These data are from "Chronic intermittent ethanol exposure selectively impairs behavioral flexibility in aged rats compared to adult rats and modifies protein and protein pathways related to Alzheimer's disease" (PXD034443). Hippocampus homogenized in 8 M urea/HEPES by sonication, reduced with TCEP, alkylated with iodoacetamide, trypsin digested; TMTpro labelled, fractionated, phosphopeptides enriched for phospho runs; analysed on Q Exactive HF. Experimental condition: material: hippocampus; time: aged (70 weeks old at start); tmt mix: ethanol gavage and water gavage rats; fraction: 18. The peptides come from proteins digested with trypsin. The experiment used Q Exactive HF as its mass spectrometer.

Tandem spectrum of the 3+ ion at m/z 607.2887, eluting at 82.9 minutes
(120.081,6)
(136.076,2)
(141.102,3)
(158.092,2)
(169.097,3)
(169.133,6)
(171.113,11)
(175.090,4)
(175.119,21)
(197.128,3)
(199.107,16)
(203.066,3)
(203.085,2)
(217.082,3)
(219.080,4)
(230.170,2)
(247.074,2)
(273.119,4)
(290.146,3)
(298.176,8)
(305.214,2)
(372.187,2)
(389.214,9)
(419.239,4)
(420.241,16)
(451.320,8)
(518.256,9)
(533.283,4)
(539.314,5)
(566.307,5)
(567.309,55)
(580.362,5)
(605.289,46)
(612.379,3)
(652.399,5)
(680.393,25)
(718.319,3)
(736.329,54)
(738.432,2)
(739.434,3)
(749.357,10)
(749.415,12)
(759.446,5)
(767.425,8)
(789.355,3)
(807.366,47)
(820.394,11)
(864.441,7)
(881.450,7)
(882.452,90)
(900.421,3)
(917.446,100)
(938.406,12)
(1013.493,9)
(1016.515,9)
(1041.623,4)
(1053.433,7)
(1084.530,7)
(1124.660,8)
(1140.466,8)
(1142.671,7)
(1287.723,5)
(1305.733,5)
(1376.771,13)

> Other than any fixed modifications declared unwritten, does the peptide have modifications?
Yes, the peptide is modified: a TMTpro tag on the N-terminus.

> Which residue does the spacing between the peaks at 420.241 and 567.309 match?
The spacing comes out at 147.068. That corresponds to phenylalanine (F), residue mass 147.068.

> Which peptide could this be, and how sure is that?
[+304.2071]-DFLSDMAMSEVDR (0.99)

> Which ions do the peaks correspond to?
* 120.081 = F immonium
* 158.092 = y1-17
* 175.090 = internal MA-28
* 175.119 = y1
* 203.066 = internal SD
* 203.085 = internal MA
* 217.082 = internal SE
* 219.080 = internal MS
* 247.074 = internal DM
* 273.119 = y2-17
* 290.146 = y2
* 305.214 = whole tag
* 372.187 = y3-17
* 389.214 = y3
* 420.241 = b1
* 518.256 = y4
* 539.314 = a2
* 567.309 = b2
* 605.289 = y5
* 652.399 = a3
* 680.393 = b3
* 718.319 = y6-18
* 736.329 = y6
* 739.434 = a4
* 749.415 = b4-18
* 767.425 = b4
* 789.355 = y7-18
* 807.366 = y7
* 864.441 = b5-18
* 882.452 = b5
* 938.406 = y8
* 1013.493 = b6
* 1053.433 = y9
* 1084.530 = b7
* 1140.466 = y10

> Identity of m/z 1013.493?
The peak at m/z 1013.493 is the ion b6, which here means the first 6 residues (DFLSDM), charge 1+.

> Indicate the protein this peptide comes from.
Ras/Rap GTPase-activating protein SynGAP (Syngap1, Q9QUH6), residues 463 to 475.

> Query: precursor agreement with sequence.
Compared with the calculated m/z (607.2890), the error amounts to -0.6 ppm.